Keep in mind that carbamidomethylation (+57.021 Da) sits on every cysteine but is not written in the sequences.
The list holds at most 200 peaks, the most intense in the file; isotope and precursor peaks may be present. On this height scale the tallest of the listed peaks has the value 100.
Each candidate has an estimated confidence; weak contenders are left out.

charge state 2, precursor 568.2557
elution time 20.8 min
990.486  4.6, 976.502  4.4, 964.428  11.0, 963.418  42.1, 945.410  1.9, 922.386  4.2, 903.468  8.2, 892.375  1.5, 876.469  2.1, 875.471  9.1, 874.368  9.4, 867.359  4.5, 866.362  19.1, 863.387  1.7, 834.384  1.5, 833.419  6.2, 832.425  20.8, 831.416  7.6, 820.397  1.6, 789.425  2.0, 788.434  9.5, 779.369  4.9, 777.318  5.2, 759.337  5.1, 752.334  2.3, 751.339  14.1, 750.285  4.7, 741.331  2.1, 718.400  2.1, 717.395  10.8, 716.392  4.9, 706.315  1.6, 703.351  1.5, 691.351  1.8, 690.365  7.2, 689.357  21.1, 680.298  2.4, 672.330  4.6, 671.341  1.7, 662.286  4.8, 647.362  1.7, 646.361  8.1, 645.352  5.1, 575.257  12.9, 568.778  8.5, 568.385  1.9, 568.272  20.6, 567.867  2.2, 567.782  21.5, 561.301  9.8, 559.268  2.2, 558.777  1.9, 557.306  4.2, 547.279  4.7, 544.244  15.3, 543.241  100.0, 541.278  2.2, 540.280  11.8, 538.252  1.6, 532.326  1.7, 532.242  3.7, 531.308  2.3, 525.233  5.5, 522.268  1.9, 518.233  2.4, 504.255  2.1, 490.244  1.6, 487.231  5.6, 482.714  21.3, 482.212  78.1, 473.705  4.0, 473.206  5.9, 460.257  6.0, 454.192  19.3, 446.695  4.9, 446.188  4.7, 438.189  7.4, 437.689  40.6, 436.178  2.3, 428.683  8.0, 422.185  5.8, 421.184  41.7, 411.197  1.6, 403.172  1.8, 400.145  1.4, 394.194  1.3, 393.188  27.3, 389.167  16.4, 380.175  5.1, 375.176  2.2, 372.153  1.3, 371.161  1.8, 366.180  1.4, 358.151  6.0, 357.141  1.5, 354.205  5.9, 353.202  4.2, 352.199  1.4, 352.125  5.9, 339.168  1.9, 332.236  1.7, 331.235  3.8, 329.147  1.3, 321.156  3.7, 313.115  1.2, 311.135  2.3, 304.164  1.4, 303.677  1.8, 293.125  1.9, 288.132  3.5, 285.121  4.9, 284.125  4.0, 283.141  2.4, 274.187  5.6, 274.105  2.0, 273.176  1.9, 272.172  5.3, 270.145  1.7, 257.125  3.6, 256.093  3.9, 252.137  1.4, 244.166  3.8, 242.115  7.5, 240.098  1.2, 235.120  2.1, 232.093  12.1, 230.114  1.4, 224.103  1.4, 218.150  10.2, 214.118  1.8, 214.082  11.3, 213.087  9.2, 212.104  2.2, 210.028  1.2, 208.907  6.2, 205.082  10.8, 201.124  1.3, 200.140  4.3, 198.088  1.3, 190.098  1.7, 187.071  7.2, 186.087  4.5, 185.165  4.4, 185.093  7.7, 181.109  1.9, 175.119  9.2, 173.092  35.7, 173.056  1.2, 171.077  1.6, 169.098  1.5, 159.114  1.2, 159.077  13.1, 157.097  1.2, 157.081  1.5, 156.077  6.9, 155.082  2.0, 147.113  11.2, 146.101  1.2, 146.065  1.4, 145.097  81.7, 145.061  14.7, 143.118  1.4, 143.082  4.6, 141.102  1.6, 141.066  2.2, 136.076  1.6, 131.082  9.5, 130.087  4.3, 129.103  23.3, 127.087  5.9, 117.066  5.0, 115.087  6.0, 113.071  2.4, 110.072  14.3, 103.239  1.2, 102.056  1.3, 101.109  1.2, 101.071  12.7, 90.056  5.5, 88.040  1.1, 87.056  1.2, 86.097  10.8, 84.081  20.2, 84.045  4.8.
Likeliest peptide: TAPDAHPGPSDA
Reliability: 0.99
Matched intensity: 46%
Cleavages seen: 9 of 11
Precursor neutral mass: 1134.497 Da
What each peak is: [(90.056, "y1"), (205.082, "y2"), (389.167, "y4"), (446.188, "y5"), (543.241, "y6"), (680.298, "y7"), (751.339, "y8"), (866.362, "y9"), (963.418, "y10"), (482.212, "y10++"), (173.092, "b2"), (270.145, "b3"), (187.071, "y2-H2O"), (274.105, "y3-H2O"), (525.233, "y6-H2O"), (662.286, "y7-H2O"), (945.410, "y10-H2O"), (473.206, "y10-H2O++"), (155.082, "b2-H2O"), (252.137, "b3-H2O"), (575.257, "b6-H2O"), (288.132, "b6-H2O++"), (145.097, "a2"), (141.102, "int(AP-CO)"), (157.097, "int(PS-CO)"), (169.098, "int(AP)"), (185.093, "int(PS)"), (213.087, "int(PD)"), (224.103, "int(GPS-H2O)"), (235.120, "int(HP)"), (242.115, "int(GPS)"), (284.125, "int(APD)"), (339.168, "int(PGPS)"), (357.141, "int(GPSD)"), (421.184, "int(PDAH)"), (454.192, "int(PGPSD)"), (518.233, "int(PDAHP)"), (88.040, "D immonium"), (110.072, "H immonium"), (146.101, "a2 iso1"), (422.185, "int(PDAH) iso1"), (473.705, "y10-H2O++ iso1"), (482.714, "y10++ iso1"), (544.244, "y6 iso1"), (867.359, "y9 iso1"), (964.428, "y10 iso1")]
Likely co-fragmented peptide: SGSADANAELAK [z=2] - b2 145.061, y1 147.113, y2 218.150, b3 232.093, y3 331.235, y7 716.392, y8 831.416

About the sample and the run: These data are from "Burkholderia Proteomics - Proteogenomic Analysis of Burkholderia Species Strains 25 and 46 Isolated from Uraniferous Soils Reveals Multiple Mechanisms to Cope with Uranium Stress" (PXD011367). Source species: Burkholderia sp. H5.7(2011). Recorded for this sample: strain: SRS-46; genome: SAMN08567954; material: cells; treatment: untreated (no uranium); dose: 0 µM uranium; time: 1 day; medium: 4 M medium with 0.04% yeast extract. Proteolytic enzyme: trypsin. MS/MS acquired on Q Exactive.